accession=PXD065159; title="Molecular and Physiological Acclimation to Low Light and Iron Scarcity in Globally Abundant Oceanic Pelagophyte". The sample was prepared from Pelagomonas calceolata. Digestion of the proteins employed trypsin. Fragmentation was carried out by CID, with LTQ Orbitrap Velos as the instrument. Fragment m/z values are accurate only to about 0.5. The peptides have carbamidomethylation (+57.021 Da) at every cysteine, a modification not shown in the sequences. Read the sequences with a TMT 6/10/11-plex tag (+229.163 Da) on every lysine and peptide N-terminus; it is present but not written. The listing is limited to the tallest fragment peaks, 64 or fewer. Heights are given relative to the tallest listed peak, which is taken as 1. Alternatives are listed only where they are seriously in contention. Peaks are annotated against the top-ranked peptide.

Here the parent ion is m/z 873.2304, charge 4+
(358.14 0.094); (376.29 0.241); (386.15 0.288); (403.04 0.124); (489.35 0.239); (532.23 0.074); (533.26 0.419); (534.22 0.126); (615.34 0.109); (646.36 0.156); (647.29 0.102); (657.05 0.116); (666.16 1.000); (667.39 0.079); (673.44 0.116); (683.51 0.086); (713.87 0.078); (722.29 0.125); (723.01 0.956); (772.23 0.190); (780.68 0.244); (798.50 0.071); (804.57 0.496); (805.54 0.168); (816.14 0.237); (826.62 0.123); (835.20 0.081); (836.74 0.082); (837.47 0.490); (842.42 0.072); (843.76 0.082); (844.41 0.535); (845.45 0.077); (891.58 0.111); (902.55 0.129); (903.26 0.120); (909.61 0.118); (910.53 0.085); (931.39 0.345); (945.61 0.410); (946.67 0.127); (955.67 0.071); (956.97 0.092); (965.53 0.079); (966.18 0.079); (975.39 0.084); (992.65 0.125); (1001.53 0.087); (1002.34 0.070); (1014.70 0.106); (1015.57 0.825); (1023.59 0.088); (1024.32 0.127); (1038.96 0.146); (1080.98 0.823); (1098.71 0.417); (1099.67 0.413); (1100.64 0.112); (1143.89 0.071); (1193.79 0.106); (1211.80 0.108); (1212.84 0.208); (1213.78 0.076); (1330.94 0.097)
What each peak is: 376.29: y1; 489.35: y2; 804.57: y5; 403.04: y5++; 891.58: y6; 992.65: y7; 1330.94: y10; 666.16: y10++; 772.23: y12++; 844.41: y14++; 909.61: y15++; 1023.59: y17++; 683.51: b4; 798.50: b5; 945.61: b6; 1143.89: b8; 902.55: b14++; 931.39: b15++; 1080.98: b18++; 835.20: y14-H2O++; 965.53: b16-H2O++; 805.54: y5 13C; 946.67: b6 13C
First choice: ILNIDM[Oxidation]PTSDVDIMGSVIPQLTSPFALK [very strong]
Modified residues: oxidation on M6
Formula: C151[13C]8H263N33[15N]2O47S2
Calculated monoisotopic mass: 3488.8916 Da
Precursor error: +0.3 ppm
Intensity explained: 43%
Bond coverage: 15 of 27
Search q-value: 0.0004
Observed mass: 3488.892 Da
Stretches of unproven order: I1-I4, P7-T8, S9-V11, D12-I13, V17-I18, P19-L21, P24-A26